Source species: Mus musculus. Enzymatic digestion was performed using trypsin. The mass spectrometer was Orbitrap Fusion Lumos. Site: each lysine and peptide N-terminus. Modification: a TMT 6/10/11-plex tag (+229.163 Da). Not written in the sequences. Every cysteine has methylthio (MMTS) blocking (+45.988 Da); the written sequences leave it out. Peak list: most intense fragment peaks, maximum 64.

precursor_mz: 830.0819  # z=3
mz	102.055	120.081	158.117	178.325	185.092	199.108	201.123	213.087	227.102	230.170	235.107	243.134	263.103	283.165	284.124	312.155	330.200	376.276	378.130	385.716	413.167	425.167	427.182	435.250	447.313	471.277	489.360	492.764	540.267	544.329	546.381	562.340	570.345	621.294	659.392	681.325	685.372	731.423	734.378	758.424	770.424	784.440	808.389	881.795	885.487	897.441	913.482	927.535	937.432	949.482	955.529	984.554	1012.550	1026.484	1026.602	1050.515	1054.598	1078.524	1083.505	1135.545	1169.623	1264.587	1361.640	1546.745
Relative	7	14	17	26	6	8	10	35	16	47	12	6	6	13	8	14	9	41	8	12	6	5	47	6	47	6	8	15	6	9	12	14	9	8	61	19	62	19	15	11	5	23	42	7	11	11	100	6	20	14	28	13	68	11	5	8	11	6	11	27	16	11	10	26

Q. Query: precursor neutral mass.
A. First m/z − 1.00728, then × 3: 2487.224 Da.

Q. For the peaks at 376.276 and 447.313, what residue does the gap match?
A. Gap: 71.037 | Match: alanine (A) | Residue mass: 71.037

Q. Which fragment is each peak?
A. [(376.28, "y1"), (447.31, "y2"), (562.34, "y3"), (659.39, "y4"), (330.20, "y4++"), (808.39, "y5"), (937.43, "y6"), (1050.52, "y7"), (471.28, "b3"), (570.35, "b4"), (685.37, "b5"), (784.44, "b6"), (913.48, "b7"), (1012.55, "b8"), (544.33, "y3-H2O"), (885.49, "a7"), (984.55, "a8"), (185.09, "int(PS)"), (213.09, "int(PD)"), (243.13, "int(LE)"), (284.12, "int(PDA)"), (312.16, "int(VPD)"), (427.18, "int(PDVD)"), (540.27, "int(PDVDL)"), (102.06, "imm E"), (230.17, "tag ion")]

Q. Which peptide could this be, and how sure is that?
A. GPSVDVEVPDVDLECPDAK (very strong)

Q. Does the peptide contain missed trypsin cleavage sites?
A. Zero.

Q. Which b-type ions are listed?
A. b3, b4, b5, b6, b7 and b8.

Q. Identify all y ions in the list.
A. y1, y2, y3, y4, y5, y6 and y7.